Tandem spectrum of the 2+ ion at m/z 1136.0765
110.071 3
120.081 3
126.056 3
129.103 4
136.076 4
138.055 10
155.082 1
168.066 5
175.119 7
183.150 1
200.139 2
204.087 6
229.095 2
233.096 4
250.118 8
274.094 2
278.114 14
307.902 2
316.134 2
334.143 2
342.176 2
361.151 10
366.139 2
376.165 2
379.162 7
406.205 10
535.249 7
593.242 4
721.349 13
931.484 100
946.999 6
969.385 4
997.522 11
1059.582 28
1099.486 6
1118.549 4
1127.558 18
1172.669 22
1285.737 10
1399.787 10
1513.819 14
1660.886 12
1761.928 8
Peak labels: 175.119 (y_1 +R) | 406.205 (y_4 +GSS) | 535.249 (y_5 +E) | 721.349 (y_7 +SV) | 931.484 (y_9 +PI) | 1059.582 (y_10 +K) | 1172.669 (y_11 +L) | 1285.737 (y_12 +L) | 1399.787 (y_13 +N) | 1513.819 (y_14 +N) | 1660.886 (y_15 +F) | 1761.928 (y_16 +T) | 946.999 (y_17²⁺ +M) | 997.522 (y_18²⁺ +T) | 278.114 (b_2 +NY) | 379.162 (b_3 +T) | 1099.486 (b_9) | 361.151 (b_3-H2O) | 593.242 (b_5-H2O) | 969.385 (b_8-NH3) | 250.118 (a_2) | 1127.558 (parent-NH3²⁺) | 229.095 (internal NN) | 233.096 (internal TM) | 316.134 (internal TMT-H2O) | 334.143 (internal TMT) | 342.176 (internal NNL) | 120.081 (Imm-F) | 136.076 (Imm-Y)
Candidate: NYTMTFNNLLKPISVEGSSR
Reliability: 0.99
Calculated monoisotopic mass: 2270.1365 Da
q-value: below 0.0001
Protein match: Calcyclin-binding protein (CACYBP, A0A8V0YGN9)
Location: 163-182
Observed mass: 2270.138 Da

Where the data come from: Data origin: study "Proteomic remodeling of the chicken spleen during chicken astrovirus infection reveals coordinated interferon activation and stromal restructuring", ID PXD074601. Material from Gallus gallus was analysed. The sample: strain: specific-pathogen-free White Leghorn; material: spleen; time: 4 days post-infection. The protein sample was treated with trypsin for digestion. Instrument of acquisition: Q Exactive.